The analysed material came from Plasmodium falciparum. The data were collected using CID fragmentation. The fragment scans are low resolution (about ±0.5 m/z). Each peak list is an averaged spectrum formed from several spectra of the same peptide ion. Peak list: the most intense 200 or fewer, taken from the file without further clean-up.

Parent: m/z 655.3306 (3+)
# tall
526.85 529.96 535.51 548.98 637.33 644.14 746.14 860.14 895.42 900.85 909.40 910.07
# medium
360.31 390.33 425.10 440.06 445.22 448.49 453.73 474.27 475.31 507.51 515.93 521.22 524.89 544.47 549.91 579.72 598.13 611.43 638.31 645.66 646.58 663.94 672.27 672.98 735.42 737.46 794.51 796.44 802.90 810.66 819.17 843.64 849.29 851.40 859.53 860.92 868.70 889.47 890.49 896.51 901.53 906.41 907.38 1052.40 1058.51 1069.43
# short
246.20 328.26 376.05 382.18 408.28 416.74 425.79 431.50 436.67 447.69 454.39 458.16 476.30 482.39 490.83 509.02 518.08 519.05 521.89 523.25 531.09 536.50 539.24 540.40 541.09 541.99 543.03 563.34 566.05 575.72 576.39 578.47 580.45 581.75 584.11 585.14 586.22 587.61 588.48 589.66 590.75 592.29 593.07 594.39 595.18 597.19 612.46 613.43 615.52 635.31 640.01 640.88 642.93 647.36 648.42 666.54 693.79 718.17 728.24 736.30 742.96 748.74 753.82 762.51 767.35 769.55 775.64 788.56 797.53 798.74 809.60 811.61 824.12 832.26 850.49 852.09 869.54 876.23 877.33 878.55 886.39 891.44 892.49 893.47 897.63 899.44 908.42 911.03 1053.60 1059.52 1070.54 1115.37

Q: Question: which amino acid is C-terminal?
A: That is lysine (K).

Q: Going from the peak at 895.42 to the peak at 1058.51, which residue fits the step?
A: Gap of 163.09 observed, consistent with residue mass 163.06 for tyrosine (Y).

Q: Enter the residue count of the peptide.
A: Its length is 17 residues.

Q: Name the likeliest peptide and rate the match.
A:
1. NNVLHFAVYGNNFNNVK: high

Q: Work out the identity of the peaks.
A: 246.20 (y(2)), 448.49 (b(8)²⁺), 453.73 (y(8)²⁺), 474.27 (y(4)), 475.31 (y(4) M+1), 529.96 (b(9)²⁺), 535.51 (y(9)²⁺), 672.27 (b(12)²⁺), 735.42 (y(6)), 736.30 (y(6) M+1), 746.14 (b(13)²⁺), 796.44 (b(7)), 797.53 (b(7) M+1), 802.90 (b(14)²⁺), 819.17 (y(14)²⁺), 849.29 (y(7)), 850.49 (y(7) M+1), 868.70 (y(15)²⁺), 895.42 (b(8)), 896.51 (b(8) M+1), 906.41 (y(8)), 907.38 (y(8) M+1), 909.40 (b(16)²⁺), 1052.40 (y(9)-NH3), 1058.51 (b(9)), 1059.52 (b(9) M+1), 1069.43 (y(9)), 1070.54 (y(9) M+1)